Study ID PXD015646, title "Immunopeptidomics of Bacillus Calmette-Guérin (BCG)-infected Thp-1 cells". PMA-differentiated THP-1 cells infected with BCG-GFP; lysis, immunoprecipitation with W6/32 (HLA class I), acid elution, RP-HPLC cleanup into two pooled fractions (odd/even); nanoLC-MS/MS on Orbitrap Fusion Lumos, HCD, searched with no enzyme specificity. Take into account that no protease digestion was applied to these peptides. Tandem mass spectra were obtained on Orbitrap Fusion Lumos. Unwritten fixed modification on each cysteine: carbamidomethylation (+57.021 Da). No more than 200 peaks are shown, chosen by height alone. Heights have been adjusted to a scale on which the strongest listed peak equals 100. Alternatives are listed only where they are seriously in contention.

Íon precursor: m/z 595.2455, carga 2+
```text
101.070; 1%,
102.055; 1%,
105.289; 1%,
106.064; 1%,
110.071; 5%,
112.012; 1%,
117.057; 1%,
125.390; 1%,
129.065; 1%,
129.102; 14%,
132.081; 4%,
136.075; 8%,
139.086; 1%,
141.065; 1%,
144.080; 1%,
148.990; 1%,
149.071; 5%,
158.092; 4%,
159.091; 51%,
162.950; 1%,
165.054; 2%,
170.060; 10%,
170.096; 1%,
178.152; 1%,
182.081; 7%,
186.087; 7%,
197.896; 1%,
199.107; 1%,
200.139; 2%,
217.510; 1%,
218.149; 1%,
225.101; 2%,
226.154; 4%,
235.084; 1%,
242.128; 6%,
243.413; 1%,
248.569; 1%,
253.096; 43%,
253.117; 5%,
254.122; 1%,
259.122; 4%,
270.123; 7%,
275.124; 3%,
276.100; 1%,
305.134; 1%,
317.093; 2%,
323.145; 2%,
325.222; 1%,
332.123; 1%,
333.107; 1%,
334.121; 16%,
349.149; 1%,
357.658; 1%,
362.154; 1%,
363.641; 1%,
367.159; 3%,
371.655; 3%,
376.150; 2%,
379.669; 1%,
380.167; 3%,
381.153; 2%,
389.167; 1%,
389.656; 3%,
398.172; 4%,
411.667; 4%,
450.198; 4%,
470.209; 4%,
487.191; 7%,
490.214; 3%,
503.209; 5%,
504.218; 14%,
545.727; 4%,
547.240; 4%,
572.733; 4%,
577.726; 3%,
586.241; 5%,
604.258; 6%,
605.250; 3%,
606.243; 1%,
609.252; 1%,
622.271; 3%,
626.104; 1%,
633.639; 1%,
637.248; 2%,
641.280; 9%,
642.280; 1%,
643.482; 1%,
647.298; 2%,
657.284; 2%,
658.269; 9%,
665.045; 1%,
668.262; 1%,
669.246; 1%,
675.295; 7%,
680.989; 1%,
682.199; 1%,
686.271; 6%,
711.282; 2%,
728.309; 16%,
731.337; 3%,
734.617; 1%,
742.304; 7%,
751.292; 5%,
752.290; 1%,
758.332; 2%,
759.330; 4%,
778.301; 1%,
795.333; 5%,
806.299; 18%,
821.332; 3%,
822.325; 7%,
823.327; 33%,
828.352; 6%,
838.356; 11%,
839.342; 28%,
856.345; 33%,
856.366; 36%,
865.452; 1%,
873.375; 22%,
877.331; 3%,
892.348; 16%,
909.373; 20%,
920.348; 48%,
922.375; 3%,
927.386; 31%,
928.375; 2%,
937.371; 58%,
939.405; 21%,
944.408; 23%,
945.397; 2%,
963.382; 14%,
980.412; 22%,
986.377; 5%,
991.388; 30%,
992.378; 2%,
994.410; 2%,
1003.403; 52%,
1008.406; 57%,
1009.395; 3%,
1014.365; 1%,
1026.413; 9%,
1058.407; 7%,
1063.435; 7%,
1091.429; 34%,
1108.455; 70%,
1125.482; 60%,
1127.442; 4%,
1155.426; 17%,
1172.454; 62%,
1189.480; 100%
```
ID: WM[Oxidation]QSHHNAY
Chance of being right: 99%
Close rivals: none
Modified residues: oxidation on M2
Calculated mass: 1188.4771 Da
Mass error: -0.5 ppm
Bonds covered: 8 of 8
Protein match: Gem-associated protein 8 (GEMIN8, Q9NWZ8)
Protein positions: 34-42
Fragment assignments:
182.081 y1
253.117 y2
367.159 y3
504.218 y4
641.280 y5
728.309 y6
856.366 y7
1003.403 y8
334.121 b2
686.271 b5
823.327 b6
937.371 b7
1008.406 b8
349.149 y3-H2O
487.191 y4-NH3
711.282 y6-NH3
838.356 y7-H2O
839.342 y7-NH3
939.405 y8-CH4SO
986.377 y8-NH3
270.123 b2-CH4SO
622.271 b5-CH4SO
668.262 b5-H2O
669.246 b5-NH3
759.330 b6-CH4SO
806.299 b6-NH3
873.375 b7-CH4SO
920.348 b7-NH3
944.408 b8-CH4SO
991.388 b8-NH3
795.333 a6
909.373 a7
980.412 a8
586.241 parent-H2O²⁺
1189.480 parent
323.145 internal HNA
362.154 internal SHH
389.167 internal HHN
490.214 internal QSHH
101.070 immonium Q
110.071 immonium H
136.075 immonium Y
159.091 immonium W
254.122 y2 13C
642.280 y5 13C